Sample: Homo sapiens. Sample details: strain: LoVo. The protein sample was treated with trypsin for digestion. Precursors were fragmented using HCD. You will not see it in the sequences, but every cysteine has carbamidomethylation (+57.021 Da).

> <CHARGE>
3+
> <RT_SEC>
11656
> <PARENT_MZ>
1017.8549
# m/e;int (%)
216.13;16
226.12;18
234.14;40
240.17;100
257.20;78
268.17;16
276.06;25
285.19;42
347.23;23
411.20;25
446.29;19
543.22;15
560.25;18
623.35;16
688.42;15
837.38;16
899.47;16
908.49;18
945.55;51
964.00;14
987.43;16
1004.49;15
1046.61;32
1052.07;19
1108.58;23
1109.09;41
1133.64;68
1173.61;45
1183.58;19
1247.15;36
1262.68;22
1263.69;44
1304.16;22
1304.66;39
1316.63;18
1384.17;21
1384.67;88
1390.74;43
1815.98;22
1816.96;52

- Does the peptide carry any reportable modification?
  Yes, it has carbamylation on the N-terminus.

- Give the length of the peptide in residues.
  A total of 27 residues.

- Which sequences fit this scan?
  {"(carb)-KICDFENASKPQSIQESTGSIIEVLSK": "very high, 98%"}

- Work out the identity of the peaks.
  - y2-H2O, 216.13
- int PQ, 226.12
- y2, 234.14
- a2, 257.20
- b2-NH3, 268.17
- int CD, 276.06
- b2, 285.19
- y3, 347.23
- y4, 446.29
- b4-NH3, 543.22
- b4, 560.25
- y6, 688.42
- y17-H2O²⁺, 899.47
- y17²⁺, 908.49
- y9, 945.55
- y10, 1046.61
- y21²⁺, 1108.58
- y11, 1133.64
- y12, 1262.68
- y24²⁺, 1304.16
- y24²⁺+i, 1304.66
- y25²⁺, 1384.17
- y13, 1390.74
- y17, 1815.98

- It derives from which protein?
  Peroxisomal multifunctional enzyme type 2 (HSD17B4, P51659), residues 275 to 301.

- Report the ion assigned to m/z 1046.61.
  The peak at m/z 1046.61 comes from y10, that is, the last 10 residues (TGSIIEVLSK), charge 1+.

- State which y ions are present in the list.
  y2, y3, y4, y6, y9, y10, y11, y12, y13, y17, y21, y24 and y25.

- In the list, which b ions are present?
  b2 and b4.